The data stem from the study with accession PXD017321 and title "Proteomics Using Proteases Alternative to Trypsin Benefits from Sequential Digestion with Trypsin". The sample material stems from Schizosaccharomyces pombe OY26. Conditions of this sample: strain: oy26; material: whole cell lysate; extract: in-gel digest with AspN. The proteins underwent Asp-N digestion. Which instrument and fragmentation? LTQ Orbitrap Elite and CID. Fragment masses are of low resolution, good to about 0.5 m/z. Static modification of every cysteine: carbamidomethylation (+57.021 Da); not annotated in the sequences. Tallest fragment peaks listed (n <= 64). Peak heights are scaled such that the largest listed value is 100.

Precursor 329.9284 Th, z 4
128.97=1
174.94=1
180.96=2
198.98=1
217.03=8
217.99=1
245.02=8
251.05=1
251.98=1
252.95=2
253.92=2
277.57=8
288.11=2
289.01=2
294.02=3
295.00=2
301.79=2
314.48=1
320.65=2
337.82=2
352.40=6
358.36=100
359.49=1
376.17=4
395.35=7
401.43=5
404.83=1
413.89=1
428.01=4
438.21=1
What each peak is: y3 = 376.17 | y7³⁺ = 277.57 | b2 = 245.02 | a2 = 217.03 | y9³⁺ or b3 = 358.36
Likeliest peptide: DELERVAKSNR, confident
Modifications: none | Theoretical neutral mass: 1315.6844 Da | Mass error: +0.1 ppm | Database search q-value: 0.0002 | Precursor neutral mass: 1315.684 Da | Order not fixed by the main ion series: D1-E2, L3-E4, R5-K8, S9-R11